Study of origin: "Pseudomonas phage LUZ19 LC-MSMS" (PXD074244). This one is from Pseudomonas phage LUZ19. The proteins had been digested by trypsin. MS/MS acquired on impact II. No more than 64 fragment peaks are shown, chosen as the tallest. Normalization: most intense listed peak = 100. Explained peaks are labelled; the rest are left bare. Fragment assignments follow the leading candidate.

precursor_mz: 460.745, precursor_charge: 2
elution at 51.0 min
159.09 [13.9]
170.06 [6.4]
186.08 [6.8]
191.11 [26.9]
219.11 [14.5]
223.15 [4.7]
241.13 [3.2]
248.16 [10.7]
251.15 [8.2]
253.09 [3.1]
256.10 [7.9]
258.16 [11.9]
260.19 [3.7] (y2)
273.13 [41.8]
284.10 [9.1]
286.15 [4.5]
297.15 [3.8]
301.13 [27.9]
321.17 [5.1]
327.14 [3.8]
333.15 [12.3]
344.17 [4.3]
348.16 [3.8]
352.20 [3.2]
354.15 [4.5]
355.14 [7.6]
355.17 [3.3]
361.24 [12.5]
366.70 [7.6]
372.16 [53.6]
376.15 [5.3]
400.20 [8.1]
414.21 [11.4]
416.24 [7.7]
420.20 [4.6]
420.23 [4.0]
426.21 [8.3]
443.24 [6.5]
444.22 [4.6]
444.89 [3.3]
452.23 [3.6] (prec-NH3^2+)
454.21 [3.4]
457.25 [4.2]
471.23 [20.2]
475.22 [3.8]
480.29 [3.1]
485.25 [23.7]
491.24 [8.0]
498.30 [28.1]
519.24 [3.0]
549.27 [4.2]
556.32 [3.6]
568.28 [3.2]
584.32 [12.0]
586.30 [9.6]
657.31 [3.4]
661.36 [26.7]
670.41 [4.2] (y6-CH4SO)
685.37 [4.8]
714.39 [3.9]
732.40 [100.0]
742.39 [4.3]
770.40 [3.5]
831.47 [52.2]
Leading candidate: WM(ox)DIVLK, about even